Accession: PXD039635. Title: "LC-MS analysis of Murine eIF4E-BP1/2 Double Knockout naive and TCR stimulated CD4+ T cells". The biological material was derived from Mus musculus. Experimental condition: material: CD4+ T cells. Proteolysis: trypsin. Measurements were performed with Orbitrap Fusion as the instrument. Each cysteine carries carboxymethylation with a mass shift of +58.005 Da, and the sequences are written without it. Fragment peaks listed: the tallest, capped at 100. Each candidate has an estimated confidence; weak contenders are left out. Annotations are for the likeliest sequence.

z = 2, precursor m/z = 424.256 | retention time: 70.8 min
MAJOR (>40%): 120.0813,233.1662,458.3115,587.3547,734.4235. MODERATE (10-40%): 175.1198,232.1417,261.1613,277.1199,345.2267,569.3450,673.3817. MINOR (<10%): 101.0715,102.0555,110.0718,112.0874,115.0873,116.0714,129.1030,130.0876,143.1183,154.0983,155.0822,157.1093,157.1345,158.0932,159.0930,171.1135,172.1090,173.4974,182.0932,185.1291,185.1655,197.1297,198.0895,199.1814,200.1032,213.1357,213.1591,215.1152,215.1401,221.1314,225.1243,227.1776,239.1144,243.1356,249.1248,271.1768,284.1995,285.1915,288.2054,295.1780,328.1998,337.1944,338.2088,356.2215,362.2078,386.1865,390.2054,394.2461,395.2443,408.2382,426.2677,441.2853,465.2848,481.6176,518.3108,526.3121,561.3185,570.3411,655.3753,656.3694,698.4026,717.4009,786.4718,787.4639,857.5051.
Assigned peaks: 175.1198 = y_1 +R, 232.1417 = y_2 +G, 345.2267 = y_3 +L, 458.3115 = y_4 +L, 587.3547 = y_5 +E, 734.4235 = y_6 +F, 261.1613 = b_2 +LF, 390.2054 = b_3 +E, 157.1093 = y_1-H2O, 158.0932 = y_1-NH3, 215.1152 = y_2-NH3, 328.1998 = y_3-NH3, 441.2853 = y_4-NH3, 569.3450 = y_5-H2O, 717.4009 = y_6-NH3, 233.1662 = a_2, 362.2078 = a_3, 143.1183 = LG-CO internal, 171.1135 = LG internal, 199.1814 = LL-CO internal, 215.1401 = EL-CO internal, 225.1243 = EL-H2O internal, 227.1776 = LL internal, 243.1356 = EL internal, 249.1248 = FE-CO internal, 277.1199 = FE internal, 284.1995 = LLG internal, 338.2088 = ELL-H2O internal, 356.2215 = ELL internal, 102.0555 = immonium E, 112.0874 = immonium R-NH3, 120.0813 = immonium F
Peptide candidates:
1. LFELLGR (99%)
Theoretical neutral mass: 846.4963 Da
Explained intensity: 80%
Bond coverage: 6 of 6
Protein: Actin nucleation-promoting factor WAS (Was, P70315)
Precursor neutral mass: 846.497 Da
Residues the ladder does not order: none